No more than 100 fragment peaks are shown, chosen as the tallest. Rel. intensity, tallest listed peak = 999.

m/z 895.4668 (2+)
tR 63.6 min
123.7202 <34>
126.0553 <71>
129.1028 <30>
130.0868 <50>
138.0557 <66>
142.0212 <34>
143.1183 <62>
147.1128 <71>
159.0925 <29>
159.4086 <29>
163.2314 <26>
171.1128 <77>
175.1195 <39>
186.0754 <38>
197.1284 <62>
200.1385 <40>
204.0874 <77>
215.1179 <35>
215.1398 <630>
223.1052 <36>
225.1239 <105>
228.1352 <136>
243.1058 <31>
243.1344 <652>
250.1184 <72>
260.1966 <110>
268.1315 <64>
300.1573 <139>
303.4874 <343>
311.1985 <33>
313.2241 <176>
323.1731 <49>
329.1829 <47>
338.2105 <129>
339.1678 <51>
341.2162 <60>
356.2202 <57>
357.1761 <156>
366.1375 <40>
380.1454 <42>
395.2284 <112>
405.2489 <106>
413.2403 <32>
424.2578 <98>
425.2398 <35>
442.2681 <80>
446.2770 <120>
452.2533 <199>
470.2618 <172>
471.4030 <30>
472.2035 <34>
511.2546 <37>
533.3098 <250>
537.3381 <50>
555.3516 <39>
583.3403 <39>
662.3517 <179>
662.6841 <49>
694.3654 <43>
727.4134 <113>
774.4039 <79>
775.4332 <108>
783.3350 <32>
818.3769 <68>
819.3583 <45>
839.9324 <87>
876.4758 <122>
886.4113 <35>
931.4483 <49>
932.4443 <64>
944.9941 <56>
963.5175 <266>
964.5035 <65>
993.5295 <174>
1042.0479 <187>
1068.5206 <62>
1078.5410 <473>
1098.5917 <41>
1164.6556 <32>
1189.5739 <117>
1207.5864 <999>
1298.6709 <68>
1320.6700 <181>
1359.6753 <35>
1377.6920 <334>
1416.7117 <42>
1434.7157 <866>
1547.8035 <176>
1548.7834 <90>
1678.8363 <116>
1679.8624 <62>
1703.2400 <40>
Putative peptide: ELLGGIEDSTLESWIK
How sure: 99%
Modifications: none; Calculated monoisotopic mass: 1788.9145 Da; Intensity explained: 68%; Backbone bonds with an ion: 14 of 15; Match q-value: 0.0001; From protein: Eukaryotic translation initiation factor 3 subunit K (eIF3k, Q9W2D9); Protein's organism: Drosophila melanogaster; Observed mass: 1788.919 Da
Peak annotations: y10 = 1207.5864, y13 = 1434.7157, b2 = 243.1344, a2 = 215.1398, y9 = 1078.5410, y12 = 1377.6920, y8 = 963.5175, y4 = 533.3098, b5-H2O = 452.2533, y11 = 1320.6700, y5 = 662.3517, y14 = 1547.8035, b5 = 470.2618, internal GGIE = 357.1761, internal GIE = 300.1573, internal LGG = 228.1352, b3-H2O = 338.2105, y7 = 876.4758, y3 = 446.2770, y10-H2O = 1189.5739, b4-H2O = 395.2284, y2 = 260.1966, y6 = 775.4332, b2-H2O = 225.1239, a5 = 442.2681, y14^2+ = 774.4039, internal LG = 171.1128, y1 = 147.1128, internal LG-CO = 143.1183, internal LLGG = 341.2162, b3 = 356.2202, y1-NH3 = 130.0868, y13-H2O = 1416.7117, b6 = 583.3403, a6 = 555.3516, y12-H2O = 1359.6753, b4 = 413.2403, y1-H2O = 129.1028, immonium W = 159.0925

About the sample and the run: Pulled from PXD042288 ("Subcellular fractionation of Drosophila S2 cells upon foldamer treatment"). Taxon: Drosophila melanogaster. The sample: material: cultured cells; medium: Schneider's Drosophila medium; time: 48 h. The digestion used trypsin. Instrument = Q Exactive HF; fragmentation = HCD.